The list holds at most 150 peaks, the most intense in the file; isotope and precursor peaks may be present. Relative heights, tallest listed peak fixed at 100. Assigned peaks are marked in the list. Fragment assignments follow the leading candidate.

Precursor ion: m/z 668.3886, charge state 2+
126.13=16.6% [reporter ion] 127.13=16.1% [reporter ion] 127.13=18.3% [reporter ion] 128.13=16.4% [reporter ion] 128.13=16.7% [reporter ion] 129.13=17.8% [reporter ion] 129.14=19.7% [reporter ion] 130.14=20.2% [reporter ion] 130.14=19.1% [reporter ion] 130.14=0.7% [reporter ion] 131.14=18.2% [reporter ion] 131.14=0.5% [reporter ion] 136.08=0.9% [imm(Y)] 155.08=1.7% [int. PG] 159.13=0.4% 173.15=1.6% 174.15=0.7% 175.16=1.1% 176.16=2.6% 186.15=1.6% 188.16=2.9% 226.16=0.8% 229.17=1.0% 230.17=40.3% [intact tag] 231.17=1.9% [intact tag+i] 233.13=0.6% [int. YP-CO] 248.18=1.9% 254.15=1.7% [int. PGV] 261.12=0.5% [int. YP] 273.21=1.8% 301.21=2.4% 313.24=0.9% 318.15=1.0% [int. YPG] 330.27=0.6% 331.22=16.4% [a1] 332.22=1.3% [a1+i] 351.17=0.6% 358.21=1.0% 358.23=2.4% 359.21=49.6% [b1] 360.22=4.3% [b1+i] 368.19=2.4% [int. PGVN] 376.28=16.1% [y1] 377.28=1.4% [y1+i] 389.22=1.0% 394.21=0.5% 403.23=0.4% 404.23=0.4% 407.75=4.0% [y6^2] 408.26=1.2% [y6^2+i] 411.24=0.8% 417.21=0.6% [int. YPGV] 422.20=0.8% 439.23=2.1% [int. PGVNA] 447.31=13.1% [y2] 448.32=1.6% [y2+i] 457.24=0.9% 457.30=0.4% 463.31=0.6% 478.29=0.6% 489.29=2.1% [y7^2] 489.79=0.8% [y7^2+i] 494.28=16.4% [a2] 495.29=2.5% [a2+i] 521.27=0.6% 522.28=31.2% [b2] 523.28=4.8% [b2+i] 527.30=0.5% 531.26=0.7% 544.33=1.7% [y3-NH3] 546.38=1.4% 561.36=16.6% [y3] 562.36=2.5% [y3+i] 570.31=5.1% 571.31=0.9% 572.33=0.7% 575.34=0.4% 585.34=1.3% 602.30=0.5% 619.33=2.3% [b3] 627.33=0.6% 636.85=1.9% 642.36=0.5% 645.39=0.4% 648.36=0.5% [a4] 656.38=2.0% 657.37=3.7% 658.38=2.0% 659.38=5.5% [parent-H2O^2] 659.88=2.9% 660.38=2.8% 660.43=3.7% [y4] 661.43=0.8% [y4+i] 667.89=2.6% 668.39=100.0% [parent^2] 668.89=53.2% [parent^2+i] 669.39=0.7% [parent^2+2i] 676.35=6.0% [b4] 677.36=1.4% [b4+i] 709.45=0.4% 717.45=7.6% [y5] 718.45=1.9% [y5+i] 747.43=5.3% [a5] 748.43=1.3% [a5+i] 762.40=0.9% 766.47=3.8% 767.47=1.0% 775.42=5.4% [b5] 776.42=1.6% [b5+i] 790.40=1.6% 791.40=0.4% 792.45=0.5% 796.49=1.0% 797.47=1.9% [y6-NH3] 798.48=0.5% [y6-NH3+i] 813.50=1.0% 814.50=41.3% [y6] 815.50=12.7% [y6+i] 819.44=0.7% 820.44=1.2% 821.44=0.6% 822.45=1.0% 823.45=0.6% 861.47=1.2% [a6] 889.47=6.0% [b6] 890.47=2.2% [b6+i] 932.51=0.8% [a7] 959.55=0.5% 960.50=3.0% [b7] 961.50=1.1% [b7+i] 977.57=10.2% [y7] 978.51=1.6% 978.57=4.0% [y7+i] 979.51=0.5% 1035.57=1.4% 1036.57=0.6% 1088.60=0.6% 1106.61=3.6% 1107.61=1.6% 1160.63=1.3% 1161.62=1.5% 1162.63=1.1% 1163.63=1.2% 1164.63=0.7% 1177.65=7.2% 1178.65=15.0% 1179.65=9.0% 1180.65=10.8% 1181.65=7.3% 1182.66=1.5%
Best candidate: [TMT6plex]-EYPGVNAK[TMT6plex], probability 0.99
Modifications: a TMT 6/10/11-plex tag on the N-terminus and a TMT 6/10/11-plex tag on K8; Elemental formula: C55[13C]8H100N12[15N]2O17; Share of listed intensity explained: 83%; Bond coverage: 7 of 7; Source protein: LDLR chaperone boca (boca, Q8T9B6); Protein's organism: Drosophila melanogaster; Measured neutral mass: 1334.763 Da

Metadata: Species sampled: Drosophila melanogaster. Recorded for this sample: run type: fraction series; strain: w1118; material: thorax (skeletal muscle), male; mixed conditions: age 1 week and 8 weeks; fraction: 15. For digestion, trypsin was used. Acquisition details: instrument Orbitrap Fusion, fragmentation HCD.